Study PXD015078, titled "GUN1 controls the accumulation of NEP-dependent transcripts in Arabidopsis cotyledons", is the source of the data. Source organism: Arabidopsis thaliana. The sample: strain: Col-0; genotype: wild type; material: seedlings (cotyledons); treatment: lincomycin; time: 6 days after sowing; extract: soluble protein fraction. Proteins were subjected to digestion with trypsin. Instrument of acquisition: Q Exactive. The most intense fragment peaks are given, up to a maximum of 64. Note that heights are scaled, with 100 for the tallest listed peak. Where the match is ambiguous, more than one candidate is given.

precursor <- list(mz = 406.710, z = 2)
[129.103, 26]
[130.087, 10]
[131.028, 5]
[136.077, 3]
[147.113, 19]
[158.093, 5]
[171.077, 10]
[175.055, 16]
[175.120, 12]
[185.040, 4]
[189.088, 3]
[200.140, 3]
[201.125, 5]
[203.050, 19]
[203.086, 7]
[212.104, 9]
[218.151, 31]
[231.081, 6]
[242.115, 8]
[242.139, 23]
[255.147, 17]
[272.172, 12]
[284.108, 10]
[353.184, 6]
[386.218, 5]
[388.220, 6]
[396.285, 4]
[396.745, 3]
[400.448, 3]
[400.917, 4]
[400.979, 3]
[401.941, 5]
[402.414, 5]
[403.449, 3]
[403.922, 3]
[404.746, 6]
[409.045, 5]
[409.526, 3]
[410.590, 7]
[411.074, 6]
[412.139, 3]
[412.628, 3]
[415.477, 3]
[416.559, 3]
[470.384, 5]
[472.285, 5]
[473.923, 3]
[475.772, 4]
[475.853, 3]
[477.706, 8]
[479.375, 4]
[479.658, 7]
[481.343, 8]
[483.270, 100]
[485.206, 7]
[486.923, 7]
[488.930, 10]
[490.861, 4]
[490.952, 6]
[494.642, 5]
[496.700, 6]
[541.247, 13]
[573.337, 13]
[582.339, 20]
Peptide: M(ox)T(-h2o)VPNPR - 90%
Formula: C34H57N11O10S
Monoisotopic mass: 811.4011 Da
Backbone bonds with an ion: 5 of 6
Measured neutral mass: 811.405 Da
Stretches of unproven order: M1-T2
Peak assignments:
y1-17	158.09
y1	175.12
a2	203.09
b2	231.08
y4(2+)	242.14
y2-17	255.15
y2	272.17
y3	386.22
y4	483.27
b5	541.25
y5	582.34